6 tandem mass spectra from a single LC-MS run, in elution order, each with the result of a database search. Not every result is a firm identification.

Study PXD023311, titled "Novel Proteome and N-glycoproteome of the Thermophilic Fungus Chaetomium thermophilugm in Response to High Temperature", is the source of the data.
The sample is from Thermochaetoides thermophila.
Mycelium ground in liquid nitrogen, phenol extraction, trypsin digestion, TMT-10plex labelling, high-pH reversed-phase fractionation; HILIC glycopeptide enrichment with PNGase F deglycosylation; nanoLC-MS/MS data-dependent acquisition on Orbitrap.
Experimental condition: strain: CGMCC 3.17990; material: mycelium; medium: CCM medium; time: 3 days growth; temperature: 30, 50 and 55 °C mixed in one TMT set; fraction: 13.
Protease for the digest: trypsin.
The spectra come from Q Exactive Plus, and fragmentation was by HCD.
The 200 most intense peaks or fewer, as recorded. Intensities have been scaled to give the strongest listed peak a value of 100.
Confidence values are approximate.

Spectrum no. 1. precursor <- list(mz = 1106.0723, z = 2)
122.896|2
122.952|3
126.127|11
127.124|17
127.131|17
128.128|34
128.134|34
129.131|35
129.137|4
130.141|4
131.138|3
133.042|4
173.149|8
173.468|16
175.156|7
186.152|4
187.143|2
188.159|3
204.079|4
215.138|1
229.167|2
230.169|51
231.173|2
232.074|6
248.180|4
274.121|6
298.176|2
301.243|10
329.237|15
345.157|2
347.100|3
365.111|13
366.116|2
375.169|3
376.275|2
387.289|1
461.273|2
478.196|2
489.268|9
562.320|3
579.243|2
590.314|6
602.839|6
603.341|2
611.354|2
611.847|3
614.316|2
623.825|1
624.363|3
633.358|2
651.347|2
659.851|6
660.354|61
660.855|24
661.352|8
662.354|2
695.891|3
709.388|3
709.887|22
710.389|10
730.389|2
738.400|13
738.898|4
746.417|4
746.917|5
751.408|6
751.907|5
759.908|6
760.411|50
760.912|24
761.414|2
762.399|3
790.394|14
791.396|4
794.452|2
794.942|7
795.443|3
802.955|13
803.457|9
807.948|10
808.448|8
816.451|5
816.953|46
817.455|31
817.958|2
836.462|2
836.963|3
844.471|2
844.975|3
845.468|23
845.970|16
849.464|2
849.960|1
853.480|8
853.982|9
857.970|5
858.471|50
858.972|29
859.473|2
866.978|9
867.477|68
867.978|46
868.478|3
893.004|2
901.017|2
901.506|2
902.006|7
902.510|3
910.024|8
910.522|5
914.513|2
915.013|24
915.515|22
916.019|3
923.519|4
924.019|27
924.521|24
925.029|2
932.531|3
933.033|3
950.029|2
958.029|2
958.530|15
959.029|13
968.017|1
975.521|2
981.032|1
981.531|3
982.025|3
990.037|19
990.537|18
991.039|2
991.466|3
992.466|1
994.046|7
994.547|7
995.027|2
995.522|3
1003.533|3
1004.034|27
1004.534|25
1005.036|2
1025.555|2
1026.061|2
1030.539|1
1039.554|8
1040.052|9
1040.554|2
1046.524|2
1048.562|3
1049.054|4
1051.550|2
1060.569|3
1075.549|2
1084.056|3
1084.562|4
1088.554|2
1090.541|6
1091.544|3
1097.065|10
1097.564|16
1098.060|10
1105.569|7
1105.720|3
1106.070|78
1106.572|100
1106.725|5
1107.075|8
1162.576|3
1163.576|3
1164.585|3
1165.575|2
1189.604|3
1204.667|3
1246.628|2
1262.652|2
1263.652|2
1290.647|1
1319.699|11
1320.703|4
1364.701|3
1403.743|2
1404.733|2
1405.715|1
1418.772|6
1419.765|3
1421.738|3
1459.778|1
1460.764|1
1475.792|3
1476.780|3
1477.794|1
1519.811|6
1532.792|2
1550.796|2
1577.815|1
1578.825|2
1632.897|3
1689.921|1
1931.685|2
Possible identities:
1) [TMT6plex]-VC[Carbamidomethyl]TAEK[TMT6plex]D[Carbamidomethyl]VTLTLC[Carbamidomethyl]AD (tentative)
2) [TMT6plex]-VC[Carbamidomethyl]TAE[Carbamidomethyl]K[TMT6plex]DVTLTLC[Carbamidomethyl]AD (speculative)
Assigned peaks (first sequence):
tag reporter 126.127
tag reporter 127.124
tag reporter 127.131
tag reporter 128.128
tag reporter 128.134
tag reporter 129.131
tag reporter 129.137
tag reporter 130.141
tag reporter 131.138
imm. C(cam) 133.042
TL-CO internal 187.143
C[Carbamidomethyl]A-CO internal 204.079
TL internal 215.138
whole tag 230.169
whole tag iso1 231.173
C[Carbamidomethyl]A internal 232.074
LC[Carbamidomethyl] internal 274.121
a(1) 301.243
b(1) 329.237
LC[Carbamidomethyl]A internal 345.157
y(3)-H2O 347.100
y(3) 365.111
y(3) iso1 366.116
TLC[Carbamidomethyl] internal 375.169
a(2) 461.273
y(4) 478.196
b(2) 489.268
a(3) 562.320
y(5) 579.243
b(3) 590.314
b(7)-H2O++ 651.347
b(7)++ 660.354
b(7)++ iso1 660.855
b(7)++ iso2 661.352
b(8)++ 709.887
b(8)++ iso1 710.389
AEK[TMT6plex]D[Carbamidomethyl] internal 730.389
b(9)-H2O++ 751.408
b(9)-H2O++ iso1 751.907
b(9)++ 760.411
b(9)++ iso1 760.912
b(9)++ iso2 761.414
a(5) 762.399
b(5) 790.394
b(5) iso1 791.396
b(10)-H2O++ 807.948
b(10)-H2O++ iso1 808.448
b(10)++ 816.953
b(10)++ iso1 817.455
b(10)++ iso2 817.958
b(11)-H2O++ 858.471
b(11)-H2O++ iso1 858.972
b(11)-H2O++ iso2 859.473
b(11)++ 867.477
b(11)++ iso1 867.978
b(11)++ iso2 868.478
b(12)-H2O++ 915.013
b(12)-H2O++ iso1 915.515
b(12)-H2O++ iso2 916.019
b(12)++ 924.019
b(12)++ iso1 924.521
b(12)++ iso2 925.029
b(13)-H2O++ 995.027
b(13)-H2O++ iso1 995.522
b(13)++ 1004.034
b(13)++ iso1 1004.534
b(13)++ iso2 1005.036
b(14)-H2O++ 1030.539
b(14)++ 1039.554
b(14)++ iso1 1040.052
b(14)++ iso2 1040.554
precursor-H2O++ 1097.065
precursor-NH3++ 1097.564
precursor-NH3++ iso1 1098.060
precursor++ 1106.070
precursor++ iso1 1106.572
precursor++ iso2 1107.075
b(7) 1319.699
b(7) iso1 1320.703
y(10)-H2O 1403.743
b(8) 1418.772
b(8) iso1 1419.765
y(10) 1421.738
b(9) 1519.811
y(11)-H2O 1532.792
y(11) 1550.796
b(10) 1632.897

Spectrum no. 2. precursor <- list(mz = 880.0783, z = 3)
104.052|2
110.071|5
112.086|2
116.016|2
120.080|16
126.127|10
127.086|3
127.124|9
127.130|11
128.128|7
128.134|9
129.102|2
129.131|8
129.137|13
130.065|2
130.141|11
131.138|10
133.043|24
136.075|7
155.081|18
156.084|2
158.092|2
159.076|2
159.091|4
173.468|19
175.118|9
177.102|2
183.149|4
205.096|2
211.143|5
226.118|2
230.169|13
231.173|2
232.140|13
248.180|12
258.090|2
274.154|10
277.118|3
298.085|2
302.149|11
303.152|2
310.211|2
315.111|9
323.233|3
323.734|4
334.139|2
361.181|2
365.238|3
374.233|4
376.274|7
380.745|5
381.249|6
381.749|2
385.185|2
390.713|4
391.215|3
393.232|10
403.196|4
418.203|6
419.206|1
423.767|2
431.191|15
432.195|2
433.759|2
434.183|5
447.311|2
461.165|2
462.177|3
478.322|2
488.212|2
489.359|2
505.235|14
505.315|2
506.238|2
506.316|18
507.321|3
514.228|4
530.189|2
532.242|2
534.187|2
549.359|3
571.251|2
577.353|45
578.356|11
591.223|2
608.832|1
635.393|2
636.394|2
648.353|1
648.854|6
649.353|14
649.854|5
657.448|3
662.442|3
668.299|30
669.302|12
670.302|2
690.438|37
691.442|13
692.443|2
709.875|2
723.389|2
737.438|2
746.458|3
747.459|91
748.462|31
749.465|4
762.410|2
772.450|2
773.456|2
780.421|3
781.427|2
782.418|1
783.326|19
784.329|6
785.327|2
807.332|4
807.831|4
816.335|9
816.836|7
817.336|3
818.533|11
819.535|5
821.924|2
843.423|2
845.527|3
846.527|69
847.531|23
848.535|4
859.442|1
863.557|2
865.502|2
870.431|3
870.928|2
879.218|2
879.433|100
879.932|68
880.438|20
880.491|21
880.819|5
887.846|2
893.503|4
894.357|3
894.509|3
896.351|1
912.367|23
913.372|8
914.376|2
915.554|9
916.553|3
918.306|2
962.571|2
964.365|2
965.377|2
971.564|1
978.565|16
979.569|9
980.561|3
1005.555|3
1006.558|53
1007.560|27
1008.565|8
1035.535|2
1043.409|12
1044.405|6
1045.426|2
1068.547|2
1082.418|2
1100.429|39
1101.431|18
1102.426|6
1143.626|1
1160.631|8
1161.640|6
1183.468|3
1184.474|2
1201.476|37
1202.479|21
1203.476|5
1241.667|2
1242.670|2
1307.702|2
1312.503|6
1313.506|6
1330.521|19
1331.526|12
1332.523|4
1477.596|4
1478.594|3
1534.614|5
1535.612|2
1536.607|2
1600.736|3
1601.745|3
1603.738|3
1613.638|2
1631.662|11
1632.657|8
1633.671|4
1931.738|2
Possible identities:
1) [TMT6plex]-YLAIGVC[Carbamidomethyl]PGFETGMEDYSGEGR picked at isotope +1 (firm)
Chemical formula: C112[13C]4H174N27[15N]O38S2 | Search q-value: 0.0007
Assigned peaks:
imm. M 104.052
imm. R-NH3 112.086
imm. F 120.080
tag reporter 126.127
PG-CO internal 127.086
tag reporter 127.124
tag reporter 127.130
tag reporter 128.128
tag reporter 128.134
tag reporter 129.131
tag reporter 129.137
tag reporter 130.141
tag reporter 131.138
imm. C(cam) 133.043
imm. Y 136.075
PG internal 155.081
PG internal iso1 156.084
y(1)-NH3 158.092
TG internal 159.076
y(1) 175.118
GF-CO internal 177.102
GF internal 205.096
whole tag 230.169
whole tag iso1 231.173
y(2) 232.140
C[Carbamidomethyl]P internal 258.090
FE internal 277.118
PGF internal 302.149
PGF internal iso1 303.152
C[Carbamidomethyl]PG internal 315.111
GFE internal 334.139
y(3) 361.181
a(1) 365.238
b(1) 393.232
y(4) 418.203
y(4) iso1 419.206
PGFE internal 431.191
PGFE internal iso1 432.195
C[Carbamidomethyl]PGF internal 462.177
a(2) 478.322
y(5)-NH3 488.212
y(5) 505.235
y(5) iso1 506.238
b(2) 506.316
b(2) iso1 507.321
PGFET internal 532.242
a(3) 549.359
b(3) 577.353
b(3) iso1 578.356
a(4) 662.442
y(6) 668.299
y(6) iso1 669.302
y(6) iso2 670.302
b(4) 690.438
b(4) iso1 691.442
b(4) iso2 692.443
b(5) 747.459
b(5) iso1 748.462
b(5) iso2 749.465
y(7) 783.326
y(7) iso1 784.329
y(7) iso2 785.327
y(15)-H2O++ 807.332
y(15)-H2O++ iso1 807.831
y(15)++ 816.335
y(15)++ iso1 816.836
y(15)++ iso2 817.336
a(6) 818.533
a(6) iso1 819.535
b(6) 846.527
b(6) iso1 847.531
b(6) iso2 848.535
y(8)-H2O 894.357
y(16)++ 896.351
y(8) 912.367
y(8) iso1 913.372
y(8) iso2 914.376
a(7) 978.565
a(7) iso1 979.569
b(7) 1006.558
b(7) iso1 1007.560
b(7) iso2 1008.565
y(9) 1043.409
y(9) iso1 1044.405
y(10)-H2O 1082.418
y(10) 1100.429
y(10) iso1 1101.431
y(10) iso2 1102.426
b(9) 1160.631
b(9) iso1 1161.640
y(11)-H2O 1183.468
y(11)-H2O iso1 1184.474
y(11) 1201.476
y(11) iso1 1202.479
y(11) iso2 1203.476
b(10) 1307.702
y(12)-H2O 1312.503
y(12)-H2O iso1 1313.506
y(12) 1330.521
y(12) iso1 1331.526
y(12) iso2 1332.523
y(13) 1477.596
y(13) iso1 1478.594
y(14) 1534.614
y(14) iso1 1535.612
y(14) iso2 1536.607
y(15)-H2O 1613.638
y(15) 1631.662
y(15) iso1 1632.657
y(15) iso2 1633.671

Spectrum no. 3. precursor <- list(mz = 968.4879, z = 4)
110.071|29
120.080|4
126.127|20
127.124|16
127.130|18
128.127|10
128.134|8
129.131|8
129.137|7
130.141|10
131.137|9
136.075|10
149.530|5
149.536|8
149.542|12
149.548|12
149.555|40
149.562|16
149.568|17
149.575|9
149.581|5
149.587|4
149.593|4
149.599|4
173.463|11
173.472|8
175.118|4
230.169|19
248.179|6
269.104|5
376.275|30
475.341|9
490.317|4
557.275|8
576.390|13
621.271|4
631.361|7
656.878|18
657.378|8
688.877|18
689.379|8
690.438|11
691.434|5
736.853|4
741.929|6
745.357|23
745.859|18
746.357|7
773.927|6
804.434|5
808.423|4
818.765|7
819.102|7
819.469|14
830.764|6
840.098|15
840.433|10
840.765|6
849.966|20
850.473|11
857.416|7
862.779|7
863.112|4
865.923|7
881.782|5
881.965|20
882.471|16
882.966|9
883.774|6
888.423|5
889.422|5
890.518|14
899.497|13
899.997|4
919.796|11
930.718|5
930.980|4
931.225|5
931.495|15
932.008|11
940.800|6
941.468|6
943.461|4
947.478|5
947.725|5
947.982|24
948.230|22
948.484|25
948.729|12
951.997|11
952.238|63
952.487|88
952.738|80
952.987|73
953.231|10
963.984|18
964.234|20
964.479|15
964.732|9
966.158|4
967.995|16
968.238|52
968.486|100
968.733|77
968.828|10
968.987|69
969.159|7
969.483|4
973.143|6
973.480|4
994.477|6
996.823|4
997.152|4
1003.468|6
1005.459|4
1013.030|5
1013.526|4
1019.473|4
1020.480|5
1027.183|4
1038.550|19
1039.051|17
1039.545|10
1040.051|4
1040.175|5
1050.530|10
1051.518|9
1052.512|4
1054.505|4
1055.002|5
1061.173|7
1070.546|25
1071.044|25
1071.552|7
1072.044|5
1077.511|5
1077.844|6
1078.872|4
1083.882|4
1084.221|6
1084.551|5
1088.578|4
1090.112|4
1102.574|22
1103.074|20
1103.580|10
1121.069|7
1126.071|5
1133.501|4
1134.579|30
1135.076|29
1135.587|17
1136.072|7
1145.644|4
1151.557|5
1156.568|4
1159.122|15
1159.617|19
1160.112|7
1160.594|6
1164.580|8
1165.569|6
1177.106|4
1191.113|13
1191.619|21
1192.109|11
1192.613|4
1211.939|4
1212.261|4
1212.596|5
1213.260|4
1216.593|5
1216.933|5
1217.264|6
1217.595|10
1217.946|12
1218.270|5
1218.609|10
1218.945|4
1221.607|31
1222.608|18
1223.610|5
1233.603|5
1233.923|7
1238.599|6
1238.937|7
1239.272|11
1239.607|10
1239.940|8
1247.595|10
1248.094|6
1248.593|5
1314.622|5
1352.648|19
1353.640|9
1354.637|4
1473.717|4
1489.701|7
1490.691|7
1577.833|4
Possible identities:
1) [TMT6plex]-M[Oxidation]EDGLIK[TMT6plex]DGLTDVYDQIHMGNC[Carbamidomethyl]AENTVK[TMT6plex] picked at isotope +1 (firm)
Chemical formula: C156[13C]12H272N39[15N]3O55S3 | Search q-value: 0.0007
Assigned peaks:
imm. H 110.071
tag reporter 126.127
tag reporter 127.124
tag reporter 127.130
tag reporter 128.127
tag reporter 128.134
tag reporter 129.131
tag reporter 129.137
tag reporter 130.141
tag reporter 131.137
imm. Y 136.075
whole tag 230.169
y(1) 376.275
y(2) 475.341
b(3)-CH4SO 557.275
y(3) 576.390
b(3) 621.271
b(7)++ 631.361
b(8)++ 688.877
b(8)++ iso1 689.379
y(4) 690.438
y(11)-NH3++ 736.853
y(11)++ 745.357
y(11)++ iso1 745.859
y(11)++ iso2 746.357
b(10)++ 773.927
y(5) 819.469
b(18)+++ 840.098
b(18)+++ iso1 840.433
b(18)+++ iso2 840.765
y(13)-NH3++ 857.416
y(13)++ 865.923
b(12)++ 881.965
b(12)++ iso1 882.471
b(12)++ iso2 882.966
b(19)+++ 883.774
y(6) 890.518
b(13)++ 931.495
b(21)+++ 940.800
precursor-CH4SO++++ 952.238
precursor-CH4SO++++ iso1 952.487
precursor-CH4SO++++ iso2 952.738
precursor-CH4SO++++ iso3 952.987
precursor-NH3++++ 963.984
precursor-NH3++++ iso1 964.234
precursor-NH3++++ iso2 964.479
precursor-NH3++++ iso3 964.732
precursor++++ 968.238
precursor++++ iso1 968.486
precursor++++ iso2 968.733
precursor++++ iso3 968.987
b(14)++ 1013.030
b(14)++ iso1 1013.526
y(23)+++ 1027.183
y(7) 1050.530
y(16)++ 1054.505
y(16)++ iso1 1055.002
b(15)++ 1070.546
b(15)++ iso1 1071.044
b(15)++ iso2 1071.552
b(15)++ iso3 1072.044
y(25)+++ 1083.882
y(25)+++ iso1 1084.221
y(25)+++ iso2 1084.551
b(16)-NH3++ 1126.071
b(16)++ 1134.579
b(16)++ iso1 1135.076
b(16)++ iso2 1135.587
y(8) 1164.580
b(27)+++ 1165.569
b(17)++ 1191.113
b(17)++ iso1 1191.619
y(9) 1221.607
y(9) iso1 1222.608
y(9) iso2 1223.610
y(20)-H2O++ 1238.599
y(20)++ 1247.595
y(20)++ iso1 1248.094
y(20)++ iso2 1248.593
y(10) 1352.648
y(11) 1489.701

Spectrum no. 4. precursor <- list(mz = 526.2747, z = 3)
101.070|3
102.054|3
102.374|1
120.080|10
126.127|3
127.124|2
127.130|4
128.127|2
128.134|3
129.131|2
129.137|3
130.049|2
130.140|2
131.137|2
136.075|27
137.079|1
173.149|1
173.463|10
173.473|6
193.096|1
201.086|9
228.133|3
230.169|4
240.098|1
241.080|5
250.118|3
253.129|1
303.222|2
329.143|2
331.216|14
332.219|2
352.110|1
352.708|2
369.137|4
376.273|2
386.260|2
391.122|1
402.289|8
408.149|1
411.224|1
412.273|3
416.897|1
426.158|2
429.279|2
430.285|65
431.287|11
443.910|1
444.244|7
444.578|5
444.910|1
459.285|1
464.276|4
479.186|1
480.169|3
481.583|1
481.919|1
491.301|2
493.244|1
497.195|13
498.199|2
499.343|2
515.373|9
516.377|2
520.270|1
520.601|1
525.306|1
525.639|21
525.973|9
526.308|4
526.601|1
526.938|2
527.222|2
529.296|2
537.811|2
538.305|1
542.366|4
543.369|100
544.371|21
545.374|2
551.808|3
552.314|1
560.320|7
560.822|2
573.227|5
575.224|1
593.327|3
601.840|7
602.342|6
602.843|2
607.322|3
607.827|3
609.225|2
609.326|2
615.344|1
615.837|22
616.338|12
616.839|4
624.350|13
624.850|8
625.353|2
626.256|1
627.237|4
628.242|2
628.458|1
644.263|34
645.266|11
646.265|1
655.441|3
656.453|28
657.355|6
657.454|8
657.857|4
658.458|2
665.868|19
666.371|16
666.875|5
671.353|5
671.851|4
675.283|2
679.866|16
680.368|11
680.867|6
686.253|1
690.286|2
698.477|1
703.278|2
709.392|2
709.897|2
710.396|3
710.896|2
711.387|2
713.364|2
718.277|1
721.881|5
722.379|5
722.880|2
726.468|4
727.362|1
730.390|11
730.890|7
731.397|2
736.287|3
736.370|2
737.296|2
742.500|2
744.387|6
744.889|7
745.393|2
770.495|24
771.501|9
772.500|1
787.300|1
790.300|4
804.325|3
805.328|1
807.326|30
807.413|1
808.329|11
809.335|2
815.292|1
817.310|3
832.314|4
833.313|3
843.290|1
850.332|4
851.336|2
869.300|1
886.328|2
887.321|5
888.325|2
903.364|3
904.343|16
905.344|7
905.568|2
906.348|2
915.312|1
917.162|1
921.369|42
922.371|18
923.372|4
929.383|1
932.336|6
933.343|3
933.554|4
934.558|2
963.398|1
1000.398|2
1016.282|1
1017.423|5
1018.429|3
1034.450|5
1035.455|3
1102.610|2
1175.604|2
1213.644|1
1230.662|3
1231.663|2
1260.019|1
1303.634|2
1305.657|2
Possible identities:
1) [TMT6plex]-TVLLNYFQQEA with a sodium ion in place of a proton (+21.982 Da); the site is not settled (good)
Assigned peaks:
imm. Q 101.070
imm. F 120.080
tag reporter 126.127
tag reporter 127.124
tag reporter 127.130
tag reporter 128.127
tag reporter 128.134
tag reporter 129.131
tag reporter 129.137
tag reporter 130.140
tag reporter 131.137
imm. Y 136.075
imm. Y iso1 137.079
LN internal 228.133
whole tag 230.169
y(2) 241.080
a(1) 303.222
b(1) 331.216
b(1) iso1 332.219
y(3)-NH3 352.110
y(3) 369.137
a(2) 402.289
QQE[Cation:Na] internal 408.149
b(2)-H2O 412.273
b(2) 430.285
b(2) iso1 431.287
y(4)-H2O 479.186
y(4)-NH3 480.169
y(4) 497.195
y(4) iso1 498.199
a(3) 515.373
a(3) iso1 516.377
precursor-H2O+++ 520.270
precursor-H2O+++ iso1 520.601
b(3) 543.369
b(3) iso1 544.371
b(3) iso2 545.374
y(5)-H2O 626.256
y(5)-NH3 627.237
y(5)-NH3 iso1 628.242
a(4) 628.458
y(5) 644.263
y(5) iso1 645.266
y(5) iso2 646.265
b(4) 656.453
b(4) iso1 657.454
b(4) iso2 658.458
a(5) 742.500
b(5) 770.495
b(5) iso1 771.501
b(5) iso2 772.500
y(6)-NH3 790.300
y(6) 807.326
y(6) iso1 808.329
y(6) iso2 809.335
y(7)-H2O 903.364
y(7)-NH3 904.343
y(7)-NH3 iso1 905.344
a(6) 905.568
y(7)-NH3 iso2 906.348
y(7) 921.369
y(7) iso1 922.371
y(7) iso2 923.372
b(6) 933.554
b(6) iso1 934.558
y(8)-NH3 1017.423
y(8)-NH3 iso1 1018.429
y(8) 1034.450
y(8) iso1 1035.455

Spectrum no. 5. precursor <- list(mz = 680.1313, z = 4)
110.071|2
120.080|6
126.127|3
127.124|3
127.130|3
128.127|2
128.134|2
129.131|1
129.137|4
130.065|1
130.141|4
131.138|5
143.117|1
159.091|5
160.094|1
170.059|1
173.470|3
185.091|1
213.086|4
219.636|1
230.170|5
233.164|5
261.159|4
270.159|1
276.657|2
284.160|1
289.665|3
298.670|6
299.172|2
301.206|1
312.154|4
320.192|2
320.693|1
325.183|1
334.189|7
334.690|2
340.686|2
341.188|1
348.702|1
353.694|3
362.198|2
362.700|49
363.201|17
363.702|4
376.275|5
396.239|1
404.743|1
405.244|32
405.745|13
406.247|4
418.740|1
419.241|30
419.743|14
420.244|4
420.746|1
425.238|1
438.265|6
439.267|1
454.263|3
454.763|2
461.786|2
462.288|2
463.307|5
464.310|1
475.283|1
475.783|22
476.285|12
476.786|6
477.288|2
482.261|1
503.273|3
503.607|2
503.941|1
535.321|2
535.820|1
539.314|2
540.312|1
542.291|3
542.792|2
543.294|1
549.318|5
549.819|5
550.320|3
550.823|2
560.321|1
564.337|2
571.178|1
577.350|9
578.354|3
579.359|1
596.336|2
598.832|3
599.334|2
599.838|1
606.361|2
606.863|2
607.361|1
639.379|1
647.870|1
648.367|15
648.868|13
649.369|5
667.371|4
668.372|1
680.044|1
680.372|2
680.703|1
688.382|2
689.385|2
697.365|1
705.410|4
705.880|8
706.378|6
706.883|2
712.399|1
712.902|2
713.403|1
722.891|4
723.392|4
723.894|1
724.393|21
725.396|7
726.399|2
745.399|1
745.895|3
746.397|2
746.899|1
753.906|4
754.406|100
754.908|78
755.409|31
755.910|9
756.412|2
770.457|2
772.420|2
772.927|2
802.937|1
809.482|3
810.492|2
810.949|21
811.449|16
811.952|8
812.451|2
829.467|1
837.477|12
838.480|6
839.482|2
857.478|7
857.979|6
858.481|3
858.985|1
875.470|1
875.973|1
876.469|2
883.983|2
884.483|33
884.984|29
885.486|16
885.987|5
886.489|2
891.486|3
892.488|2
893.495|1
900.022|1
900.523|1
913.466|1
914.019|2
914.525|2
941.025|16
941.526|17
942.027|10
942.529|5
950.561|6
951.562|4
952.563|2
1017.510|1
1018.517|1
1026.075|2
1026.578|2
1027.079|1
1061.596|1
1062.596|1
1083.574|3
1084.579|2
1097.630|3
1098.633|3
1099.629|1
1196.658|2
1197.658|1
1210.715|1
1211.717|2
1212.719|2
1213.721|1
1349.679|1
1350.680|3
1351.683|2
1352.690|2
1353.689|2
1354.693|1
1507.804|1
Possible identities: none found

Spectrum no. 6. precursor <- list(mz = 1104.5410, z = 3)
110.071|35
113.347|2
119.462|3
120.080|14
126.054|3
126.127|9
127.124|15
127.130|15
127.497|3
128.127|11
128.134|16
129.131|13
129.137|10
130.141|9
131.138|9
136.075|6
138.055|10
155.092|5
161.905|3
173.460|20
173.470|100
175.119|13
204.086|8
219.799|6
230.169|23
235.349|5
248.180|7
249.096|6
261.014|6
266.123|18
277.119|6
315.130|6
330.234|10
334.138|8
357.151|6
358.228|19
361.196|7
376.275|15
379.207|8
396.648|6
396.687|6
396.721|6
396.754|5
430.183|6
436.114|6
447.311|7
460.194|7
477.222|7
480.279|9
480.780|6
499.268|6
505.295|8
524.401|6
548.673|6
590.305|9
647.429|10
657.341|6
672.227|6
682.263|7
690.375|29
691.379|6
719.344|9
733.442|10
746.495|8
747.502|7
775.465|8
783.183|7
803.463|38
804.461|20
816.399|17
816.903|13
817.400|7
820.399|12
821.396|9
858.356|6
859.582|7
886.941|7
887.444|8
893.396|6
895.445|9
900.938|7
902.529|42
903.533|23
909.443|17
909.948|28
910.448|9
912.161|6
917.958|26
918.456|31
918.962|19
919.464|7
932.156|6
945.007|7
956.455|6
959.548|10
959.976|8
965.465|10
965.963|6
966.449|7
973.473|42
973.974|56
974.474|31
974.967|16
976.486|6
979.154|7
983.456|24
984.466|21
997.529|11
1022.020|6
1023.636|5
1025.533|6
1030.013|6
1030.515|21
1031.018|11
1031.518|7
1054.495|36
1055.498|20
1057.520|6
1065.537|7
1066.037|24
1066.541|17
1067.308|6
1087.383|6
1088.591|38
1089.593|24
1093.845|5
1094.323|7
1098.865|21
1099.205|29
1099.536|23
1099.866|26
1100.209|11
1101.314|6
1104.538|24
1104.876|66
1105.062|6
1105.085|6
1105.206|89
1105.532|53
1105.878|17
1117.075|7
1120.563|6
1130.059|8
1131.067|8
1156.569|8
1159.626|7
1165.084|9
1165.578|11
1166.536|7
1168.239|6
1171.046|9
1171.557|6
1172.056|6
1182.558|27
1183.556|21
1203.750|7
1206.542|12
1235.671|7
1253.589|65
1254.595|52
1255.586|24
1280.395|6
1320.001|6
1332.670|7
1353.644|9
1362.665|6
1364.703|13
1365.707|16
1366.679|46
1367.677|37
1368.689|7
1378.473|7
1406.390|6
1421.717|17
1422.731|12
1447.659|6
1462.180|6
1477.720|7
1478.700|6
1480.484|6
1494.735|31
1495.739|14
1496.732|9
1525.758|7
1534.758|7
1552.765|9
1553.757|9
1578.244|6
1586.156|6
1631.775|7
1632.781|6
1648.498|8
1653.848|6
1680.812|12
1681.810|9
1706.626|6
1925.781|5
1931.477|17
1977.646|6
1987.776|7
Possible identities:
1) [TMT6plex]-QFGQLVGEFQ[Deamidated]GMQHQIAQAYTEIC[Carbamidomethyl]AAR (firm)
Chemical formula: C142[13C]4H224N39[15N]O44S2 | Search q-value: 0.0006
Assigned peaks:
imm. H 110.071
imm. F 120.080
tag reporter 126.127
tag reporter 127.124
tag reporter 127.130
tag reporter 128.127
tag reporter 128.134
tag reporter 129.131
tag reporter 129.137
tag reporter 130.141
tag reporter 131.138
imm. Y 136.075
y(1) 175.119
whole tag 230.169
QH internal 266.123
EF internal 277.119
a(1) 330.234
GEF internal 334.138
b(1) 358.228
HQI internal 379.207
y(4)-NH3 460.194
y(4) 477.222
b(2) 505.295
y(5) 590.305
b(4) 690.375
b(4) iso1 691.379
y(6) 719.344
a(5) 775.465
b(5) 803.463
b(5) iso1 804.461
y(14)++ 816.399
y(14)++ iso1 816.903
y(14)++ iso2 817.400
y(7) 820.399
y(7) iso1 821.396
b(14)-NH3++ 900.938
b(6) 902.529
b(6) iso1 903.533
b(14)++ 909.443
b(14)++ iso1 909.948
b(14)++ iso2 910.448
b(7) 959.548
b(15)++ 973.473
b(15)++ iso1 973.974
b(15)++ iso2 974.474
b(15)++ iso3 974.967
y(8) 983.456
y(8) iso1 984.466
b(16)++ 1030.013
y(9) 1054.495
y(9) iso1 1055.498
b(17)++ 1065.537
b(8) 1088.591
b(8) iso1 1089.593
precursor-NH3+++ 1098.865
precursor-NH3+++ iso1 1099.205
precursor-NH3+++ iso2 1099.536
precursor-NH3+++ iso3 1099.866
precursor+++ 1104.538
precursor+++ iso1 1104.876
precursor+++ iso2 1105.206
precursor+++ iso3 1105.532
b(18)-H2O++ 1120.563
b(19)-NH3++ 1156.569
b(19)++ 1165.084
b(19)++ iso1 1165.578
y(10) 1182.558
y(10) iso1 1183.556
b(9) 1235.671
y(11) 1253.589
y(11) iso1 1254.595
b(10) 1364.703
b(10) iso1 1365.707
y(12) 1366.679
y(12) iso1 1367.677
y(12) iso2 1368.689
b(11) 1421.717
b(11) iso1 1422.731
y(13) 1494.735
y(13) iso1 1495.739
y(13) iso2 1496.732
b(12)-H2O 1534.758
b(12) 1552.765
b(12) iso1 1553.757
y(14) 1631.775
y(14) iso1 1632.781
b(13) 1680.812
b(13) iso1 1681.810